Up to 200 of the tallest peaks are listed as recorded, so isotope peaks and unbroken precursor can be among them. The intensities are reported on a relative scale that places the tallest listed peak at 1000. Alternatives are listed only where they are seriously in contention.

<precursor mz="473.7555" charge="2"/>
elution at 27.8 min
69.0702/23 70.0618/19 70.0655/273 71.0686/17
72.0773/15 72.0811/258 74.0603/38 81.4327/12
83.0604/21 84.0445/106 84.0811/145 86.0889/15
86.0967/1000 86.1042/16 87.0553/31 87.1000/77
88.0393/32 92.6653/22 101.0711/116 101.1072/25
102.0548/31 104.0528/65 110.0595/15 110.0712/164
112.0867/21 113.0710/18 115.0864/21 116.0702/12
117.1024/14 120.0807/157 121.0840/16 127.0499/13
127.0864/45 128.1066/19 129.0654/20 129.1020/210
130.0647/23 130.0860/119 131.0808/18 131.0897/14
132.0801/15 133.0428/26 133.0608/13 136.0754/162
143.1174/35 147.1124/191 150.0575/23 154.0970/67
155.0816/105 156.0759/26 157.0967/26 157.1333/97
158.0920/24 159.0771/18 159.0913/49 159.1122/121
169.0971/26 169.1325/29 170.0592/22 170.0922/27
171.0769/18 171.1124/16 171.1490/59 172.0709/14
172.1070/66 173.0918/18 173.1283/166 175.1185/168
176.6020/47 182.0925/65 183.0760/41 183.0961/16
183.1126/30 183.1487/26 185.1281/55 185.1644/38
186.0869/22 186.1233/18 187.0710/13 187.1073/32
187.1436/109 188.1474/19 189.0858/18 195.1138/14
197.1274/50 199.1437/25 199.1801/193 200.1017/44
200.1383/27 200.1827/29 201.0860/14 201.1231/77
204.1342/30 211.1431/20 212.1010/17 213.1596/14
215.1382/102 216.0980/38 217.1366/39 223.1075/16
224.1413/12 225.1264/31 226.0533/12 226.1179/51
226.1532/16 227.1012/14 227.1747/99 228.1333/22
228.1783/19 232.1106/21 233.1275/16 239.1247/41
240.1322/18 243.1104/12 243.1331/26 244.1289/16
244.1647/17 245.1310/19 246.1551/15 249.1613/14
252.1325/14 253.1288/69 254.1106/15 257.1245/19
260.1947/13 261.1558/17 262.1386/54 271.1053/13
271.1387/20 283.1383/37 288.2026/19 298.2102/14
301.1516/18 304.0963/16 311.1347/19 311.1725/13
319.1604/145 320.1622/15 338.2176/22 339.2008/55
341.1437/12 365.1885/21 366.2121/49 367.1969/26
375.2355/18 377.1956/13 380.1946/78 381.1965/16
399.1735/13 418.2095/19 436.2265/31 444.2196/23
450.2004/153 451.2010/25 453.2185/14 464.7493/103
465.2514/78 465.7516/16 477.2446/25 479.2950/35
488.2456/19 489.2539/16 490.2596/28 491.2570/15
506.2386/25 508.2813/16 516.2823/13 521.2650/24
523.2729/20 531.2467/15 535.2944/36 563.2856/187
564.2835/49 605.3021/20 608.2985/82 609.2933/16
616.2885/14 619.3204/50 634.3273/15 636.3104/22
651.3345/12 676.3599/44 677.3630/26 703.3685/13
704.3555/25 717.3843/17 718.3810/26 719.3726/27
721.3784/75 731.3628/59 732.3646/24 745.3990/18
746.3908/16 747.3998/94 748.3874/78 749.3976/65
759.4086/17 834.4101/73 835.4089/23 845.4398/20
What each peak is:
147.1124,y1 +K
262.1386,y2 +D
319.1604,y3 +G
450.2004,y4 +M
563.2856,y5 +L
676.3599,y6 +I
747.3998,y7 +A
200.1017,b2 +QA
271.1387,b3 +A
129.1020,y1-H2O
130.0860,y1-NH3
244.1289,y2-H2O
301.1516,y3-H2O
182.0925,b2-H2O
183.0760,b2-NH3
253.1288,b3-H2O
254.1106,b3-NH3
366.2121,b4-H2O
367.1969,b4-NH3
479.2950,b5-H2O
101.0711,a1
172.1070,a2
464.7493,precursor-H2O++
298.2102,int. AIL
304.0963,int. MGD
84.0445,imm(Q-NH3)
84.0811,imm(K-NH3)
86.0967,imm(L/I)
88.0393,imm(D)
101.1072,imm(K)
104.0528,imm(M)
87.1000,imm(L/I) iso1
131.0897,y1-NH3 iso1
183.0961,b2-H2O iso1
320.1622,y3 iso1
451.2010,y4 iso1
465.2514,precursor-H2O++ iso1
465.7516,precursor-H2O++ iso2
564.2835,y5 iso1
677.3630,y6 iso1
First choice: QAAILMGDK
Conf.: confident
Also possible: nothing close
Formula: C40H71N11O13S; Calculated monoisotopic mass: 945.4954 Da; Precursor error: +1.2 ppm; Matched intensity: 38%; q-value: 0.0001; Observed mass: 945.496 Da; Termini: one end was not made by the enzyme; Residues whose order the peaks leave open: Q1-A2

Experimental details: The sample comes from Homo sapiens. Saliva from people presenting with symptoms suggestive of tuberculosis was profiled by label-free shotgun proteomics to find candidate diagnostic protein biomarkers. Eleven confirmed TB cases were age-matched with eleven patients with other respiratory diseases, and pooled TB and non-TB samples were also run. The sample: material: saliva. The protease used was trypsin. Mass spectrometer Q Exactive, fragmentation HCD.